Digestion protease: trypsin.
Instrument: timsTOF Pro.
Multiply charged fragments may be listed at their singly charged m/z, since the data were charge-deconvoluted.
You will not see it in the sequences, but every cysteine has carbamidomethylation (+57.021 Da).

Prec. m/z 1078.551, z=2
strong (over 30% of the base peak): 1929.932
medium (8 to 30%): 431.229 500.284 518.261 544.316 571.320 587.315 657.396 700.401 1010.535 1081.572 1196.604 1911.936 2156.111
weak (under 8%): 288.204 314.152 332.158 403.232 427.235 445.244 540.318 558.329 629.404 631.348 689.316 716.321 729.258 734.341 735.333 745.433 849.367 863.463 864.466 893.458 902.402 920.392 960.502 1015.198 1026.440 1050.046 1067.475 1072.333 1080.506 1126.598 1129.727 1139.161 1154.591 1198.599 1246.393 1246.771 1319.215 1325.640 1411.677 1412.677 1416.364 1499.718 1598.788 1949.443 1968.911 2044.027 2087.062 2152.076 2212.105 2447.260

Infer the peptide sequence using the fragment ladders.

Since the precursor at m/z 1078.551 has charge 2+, its neutral mass is 2155.087 Da.

y ladder from the C-terminus, baseline water + proton = 19.018:
y2 288.204: +269.186 = maybe L/I + R; order not shown
y3 403.232: +115.028 = D
y4 500.284: +97.052 = P
y5 587.315: +87.031 = S
y6 700.401: +113.086 = L/I
y7 863.463: +163.062 = Y
y8 1010.535: +147.072 = F
y9 1081.572: +71.037 = A
y10 1196.604: +115.032 = possibly D
y11 1325.640: +129.036 = E
y12 1412.677: +87.037 = S
y13 1499.718: +87.041 = S
y14 1598.788: +99.070 = V
y 1929.932: +331.144 = unidentified residues
From the final y ion to the full peptide (MH+): 226.16 = possibly L/I + L/I

b ladder (N-terminus first), start = proton (1.007):
b 558.329: +557.322 = unidentified residues
b 657.396: +99.067 = V
b 960.502: +303.106 = unidentified residues

That gives [226.16][331.144]VSSE[115.032]AFYLSPD[269.186]; these steps do not settle the rest. Any L could be I.

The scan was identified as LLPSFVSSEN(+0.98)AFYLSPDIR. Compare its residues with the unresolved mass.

226.16: LL, 226.168 by calculation
331.144: PSF, 331.153 by calculation
115.032: N(+0.98), 115.027 by calculation
269.186: IR, 269.185 by calculation
Peptide mass: 2155.084 Da (calculated).

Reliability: 99%
Peak labels:
288.20 → y2
403.23 → y3
431.23 → PSFV internal
445.24 → LPSF internal
500.28 → y4
518.26 → PSFVS internal
540.32 → b5-H2O
558.33 → b5
587.32 → y5
629.40 → a6
657.40 → b6
700.40 → y6
863.46 → y7
864.47 → y7 13C
960.50 → b9
1010.54 → y8
1081.57 → y9
1196.60 → y10
1325.64 → y11
1412.68 → y12
1499.72 → y13
1598.79 → y14
1911.94 → y17-H2O
1929.93 → y17
2156.11 → p